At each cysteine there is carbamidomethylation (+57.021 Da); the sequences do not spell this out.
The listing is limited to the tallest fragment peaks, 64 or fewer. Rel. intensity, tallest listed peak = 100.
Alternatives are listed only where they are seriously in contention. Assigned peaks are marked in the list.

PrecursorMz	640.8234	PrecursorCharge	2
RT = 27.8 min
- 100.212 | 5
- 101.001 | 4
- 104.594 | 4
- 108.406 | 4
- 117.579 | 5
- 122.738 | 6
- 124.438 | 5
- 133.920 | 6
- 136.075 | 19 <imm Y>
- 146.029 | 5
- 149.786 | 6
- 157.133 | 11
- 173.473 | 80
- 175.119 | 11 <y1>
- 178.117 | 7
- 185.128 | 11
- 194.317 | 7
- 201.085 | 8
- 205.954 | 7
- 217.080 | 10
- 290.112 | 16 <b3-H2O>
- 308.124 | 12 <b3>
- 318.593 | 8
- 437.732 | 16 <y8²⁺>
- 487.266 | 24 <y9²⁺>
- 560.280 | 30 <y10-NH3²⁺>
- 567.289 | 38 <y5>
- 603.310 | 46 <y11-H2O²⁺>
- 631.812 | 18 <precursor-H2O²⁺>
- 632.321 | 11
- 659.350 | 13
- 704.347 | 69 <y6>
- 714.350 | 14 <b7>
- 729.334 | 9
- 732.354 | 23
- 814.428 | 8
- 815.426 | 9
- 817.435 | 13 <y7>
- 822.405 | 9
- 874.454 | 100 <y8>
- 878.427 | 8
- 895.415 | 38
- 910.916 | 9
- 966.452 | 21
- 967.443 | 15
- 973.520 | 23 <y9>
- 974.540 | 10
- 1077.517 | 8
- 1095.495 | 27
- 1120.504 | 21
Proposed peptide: GSYVGIHSTGFR
Posterior probability: 0.99
Close rivals: -
Modifications: none | Elemental formula: C57H85N17O17 | Bonds covered: 6 of 11 | Source protein: ATP-dependent RNA helicase SUB2 (uap56, B6K783) | Residues: 43-54 | Taxon: Schizosaccharomyces japonicus | Precursor neutral mass: 1279.632 Da
Likely co-fragmented peptide: LAEAYEGEEIR, charge 2, m/z 640.31; its peaks: 185.128 -> b2, 732.354 -> y6, 895.415 -> y7, 966.452 -> y8, 1095.495 -> y9

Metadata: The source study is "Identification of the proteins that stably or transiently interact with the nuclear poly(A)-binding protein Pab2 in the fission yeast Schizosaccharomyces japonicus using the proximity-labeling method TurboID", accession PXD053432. The sample was prepared from Schizosaccharomyces japonicus. Sample conditions: material: vegetative cells; genotype: Pab2-TurboID fusion; treatment: bait: Pab2-TurboID proximity labeling; extract: streptavidin enrichment of biotinylated proteins. Digested with trypsin. The fragmentation method was HCD, and the measurements were made on Orbitrap Fusion.